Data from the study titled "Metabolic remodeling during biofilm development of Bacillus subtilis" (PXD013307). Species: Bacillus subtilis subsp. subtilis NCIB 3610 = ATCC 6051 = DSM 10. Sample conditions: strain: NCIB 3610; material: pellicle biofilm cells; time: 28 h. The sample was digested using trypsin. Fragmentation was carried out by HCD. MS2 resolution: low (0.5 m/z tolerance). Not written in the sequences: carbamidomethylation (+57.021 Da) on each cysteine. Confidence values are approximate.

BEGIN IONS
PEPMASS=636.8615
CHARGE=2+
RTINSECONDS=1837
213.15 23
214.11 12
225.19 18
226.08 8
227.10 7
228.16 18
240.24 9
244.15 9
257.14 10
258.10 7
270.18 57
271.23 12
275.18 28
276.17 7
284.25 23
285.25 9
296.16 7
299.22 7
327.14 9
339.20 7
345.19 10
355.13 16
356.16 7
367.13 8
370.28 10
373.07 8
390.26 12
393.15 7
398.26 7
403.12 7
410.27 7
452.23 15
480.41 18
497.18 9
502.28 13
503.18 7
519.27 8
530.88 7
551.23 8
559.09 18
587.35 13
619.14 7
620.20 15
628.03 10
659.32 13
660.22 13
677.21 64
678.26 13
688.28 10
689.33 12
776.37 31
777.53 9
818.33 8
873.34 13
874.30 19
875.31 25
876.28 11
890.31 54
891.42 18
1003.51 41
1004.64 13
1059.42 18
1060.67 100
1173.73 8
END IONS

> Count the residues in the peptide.
12 amino acid residues.

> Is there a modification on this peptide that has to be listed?
No, there is none to report.

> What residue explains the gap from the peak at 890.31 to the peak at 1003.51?
Measured gap 113.20 versus residue mass 113.08: a match to leucine or isoleucine (L/I).

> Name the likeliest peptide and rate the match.
* VGLLNVGTEDKK | 0.99

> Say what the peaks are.
257.14 (y2-H2O) | 270.18 (b3) | 275.18 (y2) | 339.20 (y6++) | 355.13 (a4) | 390.26 (y3) | 497.18 (b5) | 502.28 (y9++ or y4-NH3) | 519.27 (y4) | 587.35 (y11++) | 620.20 (y5) | 628.03 (parent-H2O++) | 659.32 (y6-H2O) | 677.21 (y6) | 678.26 (y6 isotope) | 776.37 (y7) | 777.53 (y7 isotope) | 890.31 (y8) | 891.42 (y8 isotope) | 1003.51 (y9) | 1004.64 (y9 isotope) | 1173.73 (y11)

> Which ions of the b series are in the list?
b3 and b5.